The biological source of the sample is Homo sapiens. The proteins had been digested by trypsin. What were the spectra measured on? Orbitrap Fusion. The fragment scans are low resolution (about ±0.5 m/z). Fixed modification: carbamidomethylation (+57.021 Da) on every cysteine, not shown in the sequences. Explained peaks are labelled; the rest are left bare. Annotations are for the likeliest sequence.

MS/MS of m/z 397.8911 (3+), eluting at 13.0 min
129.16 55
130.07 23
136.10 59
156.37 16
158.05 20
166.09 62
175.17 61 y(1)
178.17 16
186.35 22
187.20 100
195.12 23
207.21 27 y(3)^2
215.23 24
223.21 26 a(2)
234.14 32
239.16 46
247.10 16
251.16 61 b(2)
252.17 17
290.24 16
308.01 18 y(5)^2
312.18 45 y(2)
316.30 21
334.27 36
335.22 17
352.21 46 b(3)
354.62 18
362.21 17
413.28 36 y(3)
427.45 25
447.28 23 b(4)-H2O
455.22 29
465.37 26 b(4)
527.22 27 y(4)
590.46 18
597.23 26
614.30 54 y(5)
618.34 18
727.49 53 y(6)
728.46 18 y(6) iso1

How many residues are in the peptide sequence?
Number of residues: 10.

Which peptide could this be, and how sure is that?
1) IHTILSNTHR (confident)

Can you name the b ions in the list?
b2, b3 and b4.

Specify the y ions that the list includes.
y1, y2, y3, y4, y5 and y6.

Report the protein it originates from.
Plexin domain-containing protein 1 (PLXDC1, Q8IUK5), residues 121 to 130.